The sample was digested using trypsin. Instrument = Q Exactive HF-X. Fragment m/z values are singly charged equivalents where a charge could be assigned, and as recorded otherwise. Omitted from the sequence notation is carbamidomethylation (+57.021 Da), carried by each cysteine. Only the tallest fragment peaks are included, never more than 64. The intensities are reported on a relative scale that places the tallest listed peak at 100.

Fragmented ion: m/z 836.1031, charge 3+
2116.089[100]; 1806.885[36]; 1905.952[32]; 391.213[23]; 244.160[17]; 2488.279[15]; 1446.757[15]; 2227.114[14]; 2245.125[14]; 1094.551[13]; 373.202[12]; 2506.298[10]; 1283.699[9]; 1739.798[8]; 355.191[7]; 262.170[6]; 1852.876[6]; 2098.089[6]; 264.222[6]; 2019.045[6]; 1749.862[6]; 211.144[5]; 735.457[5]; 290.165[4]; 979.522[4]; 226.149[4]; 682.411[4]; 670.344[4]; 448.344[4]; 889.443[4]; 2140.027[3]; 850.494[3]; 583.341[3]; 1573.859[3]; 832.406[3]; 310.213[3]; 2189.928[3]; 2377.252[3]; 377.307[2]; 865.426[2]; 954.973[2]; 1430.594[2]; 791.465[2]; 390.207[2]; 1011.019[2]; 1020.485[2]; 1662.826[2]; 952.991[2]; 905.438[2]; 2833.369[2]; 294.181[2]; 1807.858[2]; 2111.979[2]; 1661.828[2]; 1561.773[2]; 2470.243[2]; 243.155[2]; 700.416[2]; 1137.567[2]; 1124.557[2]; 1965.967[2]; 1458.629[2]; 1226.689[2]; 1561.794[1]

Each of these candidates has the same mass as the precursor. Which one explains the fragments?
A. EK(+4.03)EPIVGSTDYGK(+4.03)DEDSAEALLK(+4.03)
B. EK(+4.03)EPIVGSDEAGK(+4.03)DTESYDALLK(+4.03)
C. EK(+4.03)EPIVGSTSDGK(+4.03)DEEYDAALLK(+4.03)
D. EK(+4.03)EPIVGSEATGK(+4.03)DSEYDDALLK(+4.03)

Option A.

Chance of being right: 99%
Peak annotations:
264.22  y2 +LK(+4.03)
377.31  y3 +L
448.34  y4 +A
735.46  y7 +SAE
979.52  y9 +ED
1094.55  y10 +D
1283.70  y12 +GK(+4.03)
1446.76  y13 +Y
1561.77  y14 +D
1662.83  y15 +T
1749.86  y16 +S
1806.89  y17 +G
1905.95  y18 +V
2019.05  y19 +I
2116.09  y20 +P
2245.13  y21 +E
2377.25  y22 +K(+4.03)
262.17  b2 +EK(+4.03)
391.21  b3 +E
700.42  b6 +PIV
2098.09  y20-H2O
2227.11  y21-H2O
244.16  b2-H2O
373.20  b3-H2O
583.34  b5-H2O
682.41  b6-H2O
2111.98  b20-H2O
2506.30  precursor
211.14  PI internal
310.21  PIV internal